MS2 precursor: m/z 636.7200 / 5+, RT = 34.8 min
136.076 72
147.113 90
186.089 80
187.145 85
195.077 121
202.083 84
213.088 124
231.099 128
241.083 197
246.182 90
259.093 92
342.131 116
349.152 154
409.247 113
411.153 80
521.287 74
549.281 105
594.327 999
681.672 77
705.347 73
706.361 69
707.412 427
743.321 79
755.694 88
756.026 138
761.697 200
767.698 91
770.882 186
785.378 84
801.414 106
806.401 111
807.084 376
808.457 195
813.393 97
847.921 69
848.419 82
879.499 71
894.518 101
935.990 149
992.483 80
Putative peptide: EETSSNLPGKEHPGRPPSSPTDATIGQYVK
Match probability: 0.90
Modifications: none
Elemental formula: C136H215N39O49
Calculated monoisotopic mass: 3178.5531 Da
Mass error: +3.3 ppm
Bond coverage: 10 of 29
Order taken from the database: T3-L7, P8-H12, P13-D22, G26-Q27
Matched peaks: y1 at 147.11; y2 at 246.18; y3 at 409.25; y5 at 594.33; y6 at 707.41; y7 at 808.46; y8 at 879.50; y18^2+ at 935.99; y23^3+ at 807.08; b2 at 259.09; b22^3+ at 767.70; b2-18 at 241.08; b3-18 at 342.13; b7-18 at 743.32; a2 at 231.10; internal GQ at 186.09; internal SN at 202.08; internal GQY at 349.15; internal PGKEH at 549.28; immonium Y at 136.08

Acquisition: Organism(s): Homo sapiens. Enzyme used for proteolysis: trypsin. Peptides were fragmented with HCD.